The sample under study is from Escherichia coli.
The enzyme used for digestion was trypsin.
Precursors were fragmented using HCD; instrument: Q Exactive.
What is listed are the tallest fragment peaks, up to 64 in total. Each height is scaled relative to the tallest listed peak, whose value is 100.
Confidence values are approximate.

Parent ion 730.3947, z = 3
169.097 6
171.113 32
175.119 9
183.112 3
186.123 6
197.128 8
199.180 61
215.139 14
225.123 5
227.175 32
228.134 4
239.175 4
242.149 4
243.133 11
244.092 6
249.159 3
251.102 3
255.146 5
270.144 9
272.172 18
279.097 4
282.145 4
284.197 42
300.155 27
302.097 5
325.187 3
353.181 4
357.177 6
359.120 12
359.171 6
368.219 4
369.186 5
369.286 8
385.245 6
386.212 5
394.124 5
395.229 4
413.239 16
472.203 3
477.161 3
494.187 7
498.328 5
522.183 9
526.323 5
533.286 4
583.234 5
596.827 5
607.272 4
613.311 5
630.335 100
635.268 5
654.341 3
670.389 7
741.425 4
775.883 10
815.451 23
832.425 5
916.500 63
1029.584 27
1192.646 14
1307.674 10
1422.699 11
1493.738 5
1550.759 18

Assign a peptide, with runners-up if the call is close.
ILGLEIGADDYITK[Carbamidomethyl]PFNPR - 90%

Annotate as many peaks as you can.
y1 at 175.119 | y2 at 272.172 | y3 at 386.212 | y4 at 533.286 | y5 at 630.335 | y6 at 815.451 | y7 at 916.500 | y8 at 1029.584 | y9 at 1192.646 | y9(2+) at 596.827 | y10 at 1307.674 | y10(2+) at 654.341 | y11 at 1422.699 | y12 at 1493.738 | y13 at 1550.759 | y13(2+) at 775.883 | y14(2+) at 832.425 | b2 at 227.175 | b3 at 284.197 | b5 at 526.323 | y2-NH3 at 255.146 | y3-NH3 at 369.186 | y5-NH3 at 613.311 | a2 at 199.180 | a5 at 498.328 | LG internal at 171.113 | IT-H2O internal at 197.128 | IT internal at 215.139 | LE-H2O internal at 225.123 | IGA internal at 242.149 | LE internal at 243.133 | GAD internal at 244.092 | DY-CO internal at 251.102 | DY internal at 279.097 | GLE-H2O internal at 282.145 | GLE internal at 300.155 | ADD internal at 302.097 | IGAD internal at 357.177 | GADD internal at 359.120 | PFN internal at 359.171 | DDY internal at 394.124 | LGLE internal at 413.239

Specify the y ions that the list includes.
y1, y2, y3, y4, y5, y6, y7, y8, y9, y10, y11, y12, y13 and y14.

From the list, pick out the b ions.
b2, b3 and b5.